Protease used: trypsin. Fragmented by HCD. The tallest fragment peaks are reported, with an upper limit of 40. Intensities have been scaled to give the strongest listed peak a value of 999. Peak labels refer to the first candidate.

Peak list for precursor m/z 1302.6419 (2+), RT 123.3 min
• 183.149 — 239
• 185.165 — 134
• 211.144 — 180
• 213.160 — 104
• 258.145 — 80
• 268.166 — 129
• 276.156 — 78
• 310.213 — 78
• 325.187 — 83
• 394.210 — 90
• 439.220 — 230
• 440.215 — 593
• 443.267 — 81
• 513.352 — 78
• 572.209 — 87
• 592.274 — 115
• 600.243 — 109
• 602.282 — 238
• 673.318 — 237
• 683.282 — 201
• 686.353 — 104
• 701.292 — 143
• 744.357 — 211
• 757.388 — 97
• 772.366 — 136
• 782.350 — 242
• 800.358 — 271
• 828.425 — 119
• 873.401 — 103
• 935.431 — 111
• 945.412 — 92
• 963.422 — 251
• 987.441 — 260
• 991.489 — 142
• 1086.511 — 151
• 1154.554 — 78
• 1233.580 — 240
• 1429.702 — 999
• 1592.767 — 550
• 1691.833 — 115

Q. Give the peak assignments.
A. y2 = 276.16; y3 = 439.22; y4 = 602.28; y5 = 673.32; y6 = 744.36; y7 = 873.40; y8 = 987.44; y9 = 1086.51; y10 = 1233.58; y12 = 1429.70; y13 = 1592.77; y14 = 1691.83; b2 = 213.16; b3 = 310.21; y2-H2O = 258.15; a2 = 185.17; int(IP-CO) = 183.15; int(IP) = 211.14; int(PLG) = 268.17; int(PLGG) = 325.19; int(PLGGD) = 440.22; int(PVFV) = 443.27; int(PLGGDC[+57.0215]) = 600.24; int(PVFVNE) = 686.35

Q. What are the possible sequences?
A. VIPLGGDC[+57.0215]TVYPVFVNEAAYYEK
Confidence: 0.99
Close rivals: none close

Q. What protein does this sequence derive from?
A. Aspartoacylase (Aspa, Q8R3P0), residues 268 to 290.